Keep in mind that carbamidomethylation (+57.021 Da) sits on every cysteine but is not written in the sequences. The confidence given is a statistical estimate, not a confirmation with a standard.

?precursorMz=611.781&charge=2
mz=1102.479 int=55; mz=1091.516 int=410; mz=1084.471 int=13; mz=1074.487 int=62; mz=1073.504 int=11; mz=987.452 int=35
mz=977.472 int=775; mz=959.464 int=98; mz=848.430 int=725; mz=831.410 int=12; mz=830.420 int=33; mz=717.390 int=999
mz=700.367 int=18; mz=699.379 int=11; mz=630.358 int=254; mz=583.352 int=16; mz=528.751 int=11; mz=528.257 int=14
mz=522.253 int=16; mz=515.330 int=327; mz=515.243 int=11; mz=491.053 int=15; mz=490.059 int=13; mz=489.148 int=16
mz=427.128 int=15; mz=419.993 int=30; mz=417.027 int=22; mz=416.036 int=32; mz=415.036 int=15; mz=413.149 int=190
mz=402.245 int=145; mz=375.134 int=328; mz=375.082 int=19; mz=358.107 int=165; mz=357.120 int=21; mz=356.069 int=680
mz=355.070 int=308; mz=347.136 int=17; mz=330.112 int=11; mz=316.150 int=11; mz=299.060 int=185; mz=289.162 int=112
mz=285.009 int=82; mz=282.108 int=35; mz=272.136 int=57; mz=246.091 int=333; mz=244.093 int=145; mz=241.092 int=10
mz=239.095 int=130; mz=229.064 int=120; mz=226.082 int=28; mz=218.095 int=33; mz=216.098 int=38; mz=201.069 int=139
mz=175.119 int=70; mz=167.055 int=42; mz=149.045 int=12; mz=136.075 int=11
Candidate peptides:
- MNEMSDLLNR 99%
Mods: none
Chemical formula: C48H83N15O18S2
Theoretical neutral mass: 1221.5482 Da
Intensity explained: 71%
Backbone bonds with an ion: 9 of 9
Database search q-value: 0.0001
Protein match: Uncharacterized protein LOC113498483 isoform X1 (LOC113498483, A0A7E5W108)
Location: 115-124
Residues the ladder does not order: none
Peak identities: 175.12 = y1, 289.16 = y2, 402.25 = y3, 515.33 = y4, 630.36 = y5, 717.39 = y6, 848.43 = y7, 977.47 = y8, 1091.52 = y9, 246.09 = b2, 375.13 = b3, 272.14 = y2-NH3, 699.38 = y6-H2O, 700.37 = y6-NH3, 830.42 = y7-H2O, 831.41 = y7-NH3, 959.46 = y8-H2O, 1073.50 = y9-H2O, 1074.49 = y9-NH3, 229.06 = b2-NH3, 357.12 = b3-H2O, 358.11 = b3-NH3, 489.15 = b4-NH3, 218.10 = a2, 347.14 = a3, 216.10 = int NE-CO, 226.08 = int NE-H2O, 244.09 = int NE, 316.15 = int SDL

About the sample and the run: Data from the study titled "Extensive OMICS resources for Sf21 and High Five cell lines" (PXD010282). The study covers Spodoptera frugiperda and Trichoplusia ni. Conditions of this sample: strain: High Five; material: cells; extract: tryptic peptides, high pH reversed-phase prefractionated; method: MaxQuant Andromeda peak list, HCD FTMS. The digest was prepared with trypsin. Fragment peaks have been charge-reduced to 1+ wherever their charge could be determined.